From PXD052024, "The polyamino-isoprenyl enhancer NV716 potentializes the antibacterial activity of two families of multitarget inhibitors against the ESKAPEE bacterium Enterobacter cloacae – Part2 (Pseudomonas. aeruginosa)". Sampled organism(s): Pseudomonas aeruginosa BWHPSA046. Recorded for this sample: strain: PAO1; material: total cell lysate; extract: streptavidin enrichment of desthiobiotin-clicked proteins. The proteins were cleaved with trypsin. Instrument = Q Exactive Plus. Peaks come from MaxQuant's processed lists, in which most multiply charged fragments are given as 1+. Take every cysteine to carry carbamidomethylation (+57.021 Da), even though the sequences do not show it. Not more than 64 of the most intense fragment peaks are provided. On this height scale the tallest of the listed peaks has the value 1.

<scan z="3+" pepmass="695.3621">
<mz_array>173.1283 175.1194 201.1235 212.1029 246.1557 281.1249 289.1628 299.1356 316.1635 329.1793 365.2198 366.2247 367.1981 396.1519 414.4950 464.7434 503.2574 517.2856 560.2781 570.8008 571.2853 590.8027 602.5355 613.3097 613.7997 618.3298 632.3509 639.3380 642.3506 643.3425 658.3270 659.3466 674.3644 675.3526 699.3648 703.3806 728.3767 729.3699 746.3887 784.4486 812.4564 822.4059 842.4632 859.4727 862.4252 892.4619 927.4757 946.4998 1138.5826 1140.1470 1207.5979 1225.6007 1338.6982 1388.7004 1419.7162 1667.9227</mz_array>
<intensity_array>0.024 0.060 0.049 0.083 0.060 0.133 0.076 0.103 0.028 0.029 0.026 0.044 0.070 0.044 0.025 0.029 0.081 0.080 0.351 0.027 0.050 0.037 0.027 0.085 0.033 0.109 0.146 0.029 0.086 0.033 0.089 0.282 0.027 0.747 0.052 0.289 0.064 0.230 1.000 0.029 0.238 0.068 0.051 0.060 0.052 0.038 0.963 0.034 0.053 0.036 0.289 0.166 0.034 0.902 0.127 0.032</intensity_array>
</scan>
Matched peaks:
  175.1194 y1+ +R
  289.1628 y3+ +GG
  517.2856 y5+ +GK[Carbamyl]
  618.3298 y6+ +T
  675.3526 y7+ +G
  746.3887 y8+ +A
  859.4727 y9+ +I
  946.4998 y10+ +S
  642.3506 b6+
  699.3648 b7+ +G
  812.4564 b8+ +I
  927.4757 b9+ +D
  1138.5826 b11+ +PN
  1225.6007 b12+ +S
  613.3097 b12++
  1338.6982 b13+ +I
  658.3270 y7-NH3+
  329.1793 y7-H2O++
  728.3767 y8-H2O+
  729.3699 y8-NH3+
  842.4632 y9-NH3+
  464.7434 y10-H2O++
  570.8008 y12-NH3++
  1207.5979 b12-H2O+
  173.1283 int(SI-CO)
  201.1235 int(SI)
  212.1029 int(PN)
  281.1249 int(PNS-H2O)
  299.1356 int(PNS)
Match: KLAEEAGIDPNSIAGTGK[Carbamyl]GGR
Posterior probability: 90%
PTMs: carbamylation on K18
Theoretical neutral mass: 2083.0658 Da
Matched intensity: 63%
Bond coverage: 12 of 20
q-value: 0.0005
Protein match: Dihydrolipoyllysine-residue succinyltransferase component of 2-oxoglutarate dehydrogenase complex (sucB, Q9I3D2)
Location: 119-139
Taxon: Pseudomonas aeruginosa
Observed mass: 2083.064 Da
Residues the ladder does not order: K1-A6, P10-N11, G17-K18